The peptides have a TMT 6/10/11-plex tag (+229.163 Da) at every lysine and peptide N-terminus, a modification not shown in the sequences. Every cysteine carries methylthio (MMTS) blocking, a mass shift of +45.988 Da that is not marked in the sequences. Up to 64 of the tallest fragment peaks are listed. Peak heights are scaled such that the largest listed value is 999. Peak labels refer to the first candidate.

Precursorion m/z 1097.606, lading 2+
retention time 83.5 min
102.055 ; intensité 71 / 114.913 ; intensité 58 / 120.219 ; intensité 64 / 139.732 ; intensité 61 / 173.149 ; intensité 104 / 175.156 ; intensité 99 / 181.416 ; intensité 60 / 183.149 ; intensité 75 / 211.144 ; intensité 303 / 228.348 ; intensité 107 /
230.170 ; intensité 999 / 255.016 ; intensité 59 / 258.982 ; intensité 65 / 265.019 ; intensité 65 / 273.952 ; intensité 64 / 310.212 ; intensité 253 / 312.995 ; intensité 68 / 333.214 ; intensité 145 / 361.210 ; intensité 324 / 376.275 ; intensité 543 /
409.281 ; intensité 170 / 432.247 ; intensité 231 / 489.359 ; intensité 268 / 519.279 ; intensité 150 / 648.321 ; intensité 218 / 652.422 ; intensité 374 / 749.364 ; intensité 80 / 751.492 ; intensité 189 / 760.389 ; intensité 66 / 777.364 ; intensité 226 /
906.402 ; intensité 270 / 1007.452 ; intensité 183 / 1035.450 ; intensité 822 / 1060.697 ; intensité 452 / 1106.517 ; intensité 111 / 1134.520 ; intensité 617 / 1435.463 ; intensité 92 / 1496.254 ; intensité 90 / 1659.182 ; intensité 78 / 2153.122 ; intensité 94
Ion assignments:
  102.055 immonium E
  183.149 internal-PL-CO
  211.144 internal-PL
  230.170 whole tag
  310.212 internal-VPL
  333.214 a1+
  361.210 b1+
  376.275 y1+
  409.281 internal-VPLV
  432.247 b2+
  489.359 y2+
  519.279 b3+
  648.321 b4+
  652.422 y3+
  749.364 a5+
  751.492 y4+
  777.364 b5+
  906.402 b6+
  1007.452 a7+
  1035.450 b7+
  1060.697 y7+
  1106.517 a8+
  1134.520 b8+
Possible identities: {"MASEEEEVPLVVYLK": "99%"}
Share of listed intensity explained: 85%
Bond coverage: 12 of 14
Protein: Synaptopodin (SYNPO, G1SWW4)
Location: 246-260

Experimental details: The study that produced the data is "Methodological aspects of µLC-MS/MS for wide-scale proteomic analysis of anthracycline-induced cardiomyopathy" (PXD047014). The sample was prepared from Oryctolagus cuniculus. The study tests whether microflow LC-MS/MS can replace nanoflow LC-MS/MS for deep TMT-based proteomics, applied to rabbit left ventricular myocardium from severe daunorubicin-induced cardiomyopathy. Three daunorubicin-treated and three saline control rabbits were TMT-labelled, pooled, and analysed after 1D or 2D (high-pH fractionation) separation. Conditions of this sample: strain: New Zealand White; material: left ventricular myocardium; tmt channels: daunorubicin-treated and saline control, 3 animals each. The digesting enzyme was trypsin. The fragmentation method was HCD, and the measurements were made on Q Exactive.